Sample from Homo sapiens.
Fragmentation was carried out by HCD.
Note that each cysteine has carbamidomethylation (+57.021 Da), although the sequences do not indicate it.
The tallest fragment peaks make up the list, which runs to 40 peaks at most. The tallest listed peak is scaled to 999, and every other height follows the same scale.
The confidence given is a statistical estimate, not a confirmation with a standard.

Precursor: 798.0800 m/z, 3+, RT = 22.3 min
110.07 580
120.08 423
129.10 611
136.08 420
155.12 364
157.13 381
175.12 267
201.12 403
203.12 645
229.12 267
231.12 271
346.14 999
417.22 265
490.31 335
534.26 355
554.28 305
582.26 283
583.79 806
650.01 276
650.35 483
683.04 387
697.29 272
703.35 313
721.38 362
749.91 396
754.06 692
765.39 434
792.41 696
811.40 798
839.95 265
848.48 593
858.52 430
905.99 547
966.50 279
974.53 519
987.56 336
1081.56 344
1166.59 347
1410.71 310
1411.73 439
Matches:
1) VMDVHDGKVVSTHEQVLRTKN, very likely, 90%
Molecular formula: C101H170N32O33S; Calculated monoisotopic mass: 2391.2329 Da; Precursor mass error: -6.1 ppm; Intensity explained: 47%; Cleavages seen: 7 of 20
Assigned peaks: 110.07 imm(H) | 203.12 a2 | 231.12 b2 | 346.14 b3 | 554.28 a5 | 582.26 b5 | 683.04 y18 3+ | 697.29 b6 | 703.35 b13 2+ | 721.38 y19 3+ | 792.41 p-NH3 3+ | 839.95 y15-NH3 2+ | 848.48 y15 2+ | 858.52 y7 | 905.99 y16 2+ | 974.53 y17 2+ | 987.56 y8 | 1081.56 y19 2+